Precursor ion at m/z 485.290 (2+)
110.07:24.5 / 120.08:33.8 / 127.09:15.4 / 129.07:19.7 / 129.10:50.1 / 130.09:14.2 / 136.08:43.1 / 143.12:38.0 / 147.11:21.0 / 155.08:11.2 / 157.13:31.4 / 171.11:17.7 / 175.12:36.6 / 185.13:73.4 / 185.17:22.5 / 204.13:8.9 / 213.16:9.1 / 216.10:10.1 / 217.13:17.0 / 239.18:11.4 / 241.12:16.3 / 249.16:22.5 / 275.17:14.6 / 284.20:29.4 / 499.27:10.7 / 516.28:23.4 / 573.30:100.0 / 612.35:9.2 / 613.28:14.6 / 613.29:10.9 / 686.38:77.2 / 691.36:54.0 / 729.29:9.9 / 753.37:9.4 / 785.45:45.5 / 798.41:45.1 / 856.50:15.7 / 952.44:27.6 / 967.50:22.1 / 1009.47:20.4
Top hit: IAVLGPSGAGK 0.99
Modified residues: none | Calculated mass: 968.5655 Da | Explained intensity: 58% | Bonds covered: 7 of 10 | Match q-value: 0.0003 | Precursor neutral mass: 968.565 Da
Fragment assignments:
110.07:24.5 unassigned / 120.08:33.8 unassigned / 127.09:15.4 GP-CO internal / 129.07:19.7 GA internal / 129.10:50.1 y_1-H2O / 130.09:14.2 y_1-NH3 / 136.08:43.1 unassigned / 143.12:38.0 AV-CO internal / 147.11:21.0 y_1 / 155.08:11.2 GP internal / 157.13:31.4 a_2 / 171.11:17.7 AV internal / 175.12:36.6 unassigned / 185.13:73.4 b_2 / 185.17:22.5 VL-CO internal / 204.13:8.9 y_2 / 213.16:9.1 VL internal / 216.10:10.1 SGA internal / 217.13:17.0 unassigned / 239.18:11.4 unassigned / 241.12:16.3 unassigned / 249.16:22.5 unassigned / 275.17:14.6 y_3 / 284.20:29.4 b_3 / 499.27:10.7 unassigned / 516.28:23.4 y_6 / 573.30:100.0 y_7 / 612.35:9.2 unassigned / 613.28:14.6 unassigned / 613.29:10.9 unassigned / 686.38:77.2 y_8 / 691.36:54.0 unassigned / 729.29:9.9 unassigned / 753.37:9.4 unassigned / 785.45:45.5 y_9 / 798.41:45.1 unassigned / 856.50:15.7 unassigned / 952.44:27.6 unassigned / 967.50:22.1 unassigned / 1009.47:20.4 unassigned

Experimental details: Sample origin: Enterobacter cloacae. The sample: strain: ATCC 23355; material: cell lysate; extract: streptavidin enrichment of click-labelled proteins. Proteolysis was carried out with trypsin. Mass spectrometer used: Q Exactive Plus. The peak lists were processed by MaxQuant, which moves fragments of known charge to their 1+ m/z.